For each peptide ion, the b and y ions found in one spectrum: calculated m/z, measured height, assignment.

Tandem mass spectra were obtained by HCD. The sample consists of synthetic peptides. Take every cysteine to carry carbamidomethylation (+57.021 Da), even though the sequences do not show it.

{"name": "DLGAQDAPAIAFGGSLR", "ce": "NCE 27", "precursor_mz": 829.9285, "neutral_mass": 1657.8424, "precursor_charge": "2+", "Mz": [175.119,229.118,286.140,288.203,357.177,375.235,432.257,485.235,489.278,494.782,530.301,600.262,636.346,651.844,671.299,687.362,707.383,715.873,768.352,772.415,820.468,839.389,891.505,952.473,988.557,1023.511,1059.595,1170.579,1174.621,1227.600,1302.680,1373.717,1430.739], "intensity": [20,66,245,11,161,10,23,73,122,39,12,77,139,31,167,10,301,13,5,4,78,20,42,27,999,14,201,7,246,1,114,9,19], "ann": ["y(1)","b(2)","b(3)","y(2)","b(4)","y(3)","y(4)","b(5)","y(5)","y(10)^2","y(11)^2","b(6)","y(6)","y(13)^2","b(7)","y(14)^2","y(7)","y(15)^2","b(8)","y(16)^2","y(8)","b(9)","y(9)","b(10)","y(10)","b(11)","y(11)","b(12)","y(12)","b(13)","y(13)","y(14)","y(15)"]}

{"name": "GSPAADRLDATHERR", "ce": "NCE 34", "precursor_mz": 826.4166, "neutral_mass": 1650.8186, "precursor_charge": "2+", "Mz": [175.119,313.151,331.220,384.188,499.262,577.313,596.789,597.322,655.316,661.310,739.361,754.390,768.400,769.406,883.427,884.433,954.464,997.517,1055.512,1192.571,1321.613,1477.714], "intensity": [999,14,125,11,43,297,11,12,58,18,285,20,17,249,397,174,25,21,21,26,99,120], "ann": ["y(1)","b(4)","y(2)","b(5)","y(8)^2","y(9)^2","b(12)^2","y(4)","b(7)","b(13)^2","b(14)^2","y(13)^2","b(8)","y(6)","b(9)","y(7)","b(10)","y(8)","b(11)","b(12)","b(13)","b(14)"]}

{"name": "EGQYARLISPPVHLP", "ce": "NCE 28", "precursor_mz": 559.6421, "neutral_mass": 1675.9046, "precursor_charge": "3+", "Mz": [116.071,187.071,229.155,281.671,315.130,330.197,353.169,366.214,373.713,409.711,466.253,486.797,509.769,562.335,564.848,600.367,659.388,681.898,705.331,724.886,745.928,746.420,774.438,781.428,818.416,859.504,931.500,1018.532], "intensity": [274,41,108,31,113,638,40,138,207,116,36,67,41,402,92,279,999,413,35,62,98,689,88,50,174,34,89,104], "ann": ["y(1)","b(2)","y(2)","y(5)^2","b(3)","y(6)^2","b(6)^2","y(3)","y(7)^2","b(7)^2","b(8)^2","y(9)^2","b(9)^2","y(5)","y(10)^2","y(11)^2","y(6)","y(12)^2","b(6)","b(13)^2","y(13)^2","y(7)","y(14)^2","b(14)^2","b(7)","y(8)","b(8)","b(9)"]}

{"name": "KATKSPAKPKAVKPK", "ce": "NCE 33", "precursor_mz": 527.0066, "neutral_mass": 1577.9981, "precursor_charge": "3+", "Mz": [147.113,200.139,244.166,384.261,406.753,532.353,542.366,575.869,604.380,639.916,668.427,690.440,716.954,725.959,767.514,812.499], "intensity": [271,287,892,836,272,216,259,369,241,252,297,754,264,999,507,417], "ann": ["y(1)","b(2)","y(2)","y(7)^2","b(8)^2","y(10)^2","y(5)","y(11)^2","b(12)^2","y(12)^2","b(13)^2","y(13)^2","b(14)^2","y(14)^2","y(7)","b(8)"]}

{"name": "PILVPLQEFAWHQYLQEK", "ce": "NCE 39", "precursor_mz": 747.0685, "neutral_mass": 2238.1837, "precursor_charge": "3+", "Mz": [147.113,211.144,276.155,324.228,404.214,423.297,473.243,517.298,675.336,680.361,803.886,808.420,860.428,908.954,945.479,1131.558,1202.595,1349.664,1478.706,1606.765], "intensity": [107,999,66,506,60,56,19,61,14,103,18,49,12,21,85,61,45,36,30,17], "ann": ["y(1)","b(2)","y(2)","b(3)","y(3)","b(4)","y(7)^2","y(4)","y(10)^2","y(5)","y(12)^2","y(6)","y(13)^2","y(14)^2","y(7)","y(8)","y(9)","y(10)","y(11)","y(12)"]}

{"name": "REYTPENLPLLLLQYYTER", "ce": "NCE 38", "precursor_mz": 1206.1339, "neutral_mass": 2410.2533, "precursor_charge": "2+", "Mz": [175.119,286.151,449.214,550.262,550.772,568.273,731.336,776.357,859.394,890.400,972.479,1003.484,1085.563,1213.621,1326.705,1408.783,1521.868,1635.911,1862.006], "intensity": [999,113,117,273,104,233,163,192,139,354,157,478,111,188,190,604,164,245,263], "ann": ["y(1)","b(2)","b(3)","b(4)","b(9)^2","y(4)","y(5)","b(6)","y(6)","b(7)","y(7)","b(8)","y(8)","b(10)","b(11)","y(11)","y(12)","y(13)","y(15)"]}